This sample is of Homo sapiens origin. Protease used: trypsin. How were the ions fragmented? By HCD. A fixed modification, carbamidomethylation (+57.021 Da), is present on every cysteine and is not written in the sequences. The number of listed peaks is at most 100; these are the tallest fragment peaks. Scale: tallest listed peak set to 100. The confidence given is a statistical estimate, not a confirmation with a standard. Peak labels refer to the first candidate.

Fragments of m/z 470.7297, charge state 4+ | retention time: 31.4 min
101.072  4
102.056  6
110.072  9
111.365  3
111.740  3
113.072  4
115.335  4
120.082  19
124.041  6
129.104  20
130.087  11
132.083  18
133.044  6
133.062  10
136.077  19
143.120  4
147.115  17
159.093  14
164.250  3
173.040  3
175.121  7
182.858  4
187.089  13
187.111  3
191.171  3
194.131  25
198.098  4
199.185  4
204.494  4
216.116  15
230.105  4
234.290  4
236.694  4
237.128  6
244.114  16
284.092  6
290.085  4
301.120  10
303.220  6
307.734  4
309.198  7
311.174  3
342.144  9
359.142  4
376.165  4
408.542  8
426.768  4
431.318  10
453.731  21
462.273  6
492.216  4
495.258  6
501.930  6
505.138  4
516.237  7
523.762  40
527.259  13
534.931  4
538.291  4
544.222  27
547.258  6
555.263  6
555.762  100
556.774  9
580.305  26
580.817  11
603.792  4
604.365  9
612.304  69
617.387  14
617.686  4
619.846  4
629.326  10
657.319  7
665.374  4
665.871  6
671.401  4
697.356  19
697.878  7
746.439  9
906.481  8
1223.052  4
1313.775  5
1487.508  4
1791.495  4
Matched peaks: 555.762 = y9 2+; 612.304 = y10 2+; 523.762 = y9-CH4SO 2+; 544.222 = b5; 580.305 = y10-CH4SO 2+; 453.731 = y7 2+; 129.104 = y1-H2O; 697.356 = y12 2+; 147.115 = y1; 244.114 = b2; 216.116 = a2; 617.387 = y5; 159.093 = immonium W; 527.259 = y8 2+; 130.087 = y1-NH3; 431.318 = y3; 301.120 = internal DQG; 408.542 = y10 3+; 657.319 = b6; 309.198 = y5 2+; 547.258 = y9-NH3 2+; 133.044 = immonium C(cam); 303.220 = y2; 102.056 = immonium E; 359.142 = b3; 603.792 = y10-NH3 2+; 101.072 = immonium Q
Suggested sequence: GWDQGLLGM(+15.99)CEGEKRK (prob. 99%)
PTMs: oxidation on M9 | Chemical formula: C78H126N24O26S2 | Monoisotopic mass: 1878.8717 Da | Intensity explained: 57% | Bond coverage: 12 of 15 | Protein match: Peptidyl-prolyl cis-trans isomerase FKBP2 (FKBP2, P26885) | Order not shown by the fragments: G1-W2, C10-E11, G12-E13